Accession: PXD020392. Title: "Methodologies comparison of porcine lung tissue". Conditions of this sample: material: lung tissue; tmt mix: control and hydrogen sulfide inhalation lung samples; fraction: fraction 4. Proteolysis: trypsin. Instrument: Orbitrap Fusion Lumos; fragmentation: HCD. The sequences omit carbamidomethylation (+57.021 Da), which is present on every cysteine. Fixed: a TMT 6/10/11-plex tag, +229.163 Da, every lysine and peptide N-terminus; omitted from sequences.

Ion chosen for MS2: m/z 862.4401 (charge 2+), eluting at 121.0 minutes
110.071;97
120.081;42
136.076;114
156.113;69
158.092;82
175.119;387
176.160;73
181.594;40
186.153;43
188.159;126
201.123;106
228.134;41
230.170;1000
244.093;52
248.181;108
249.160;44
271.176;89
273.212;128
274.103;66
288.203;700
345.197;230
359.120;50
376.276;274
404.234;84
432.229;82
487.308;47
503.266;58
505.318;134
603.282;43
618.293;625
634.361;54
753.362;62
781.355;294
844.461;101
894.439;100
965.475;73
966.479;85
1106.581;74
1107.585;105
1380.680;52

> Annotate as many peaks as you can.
[(175.119, "y1"), (288.203, "y2"), (1106.581, "y9"), (345.197, "b1"), (432.229, "b2"), (503.266, "b3"), (618.293, "b4"), (781.355, "b5"), (894.439, "b6"), (965.475, "b7"), (158.092, "y1-NH3"), (271.176, "y2-NH3"), (404.234, "a2"), (753.362, "a5"), (228.134, "LN internal"), (244.093, "NE internal"), (274.103, "SAD internal"), (359.120, "NED internal"), (136.076, "imm Y"), (230.170, "intact tag"), (966.479, "b7 isotope")]

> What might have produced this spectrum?
1. DSADYIALNEDLR | 99%

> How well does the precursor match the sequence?
theoretical_mz=862.4386; error=+1.7 ppm.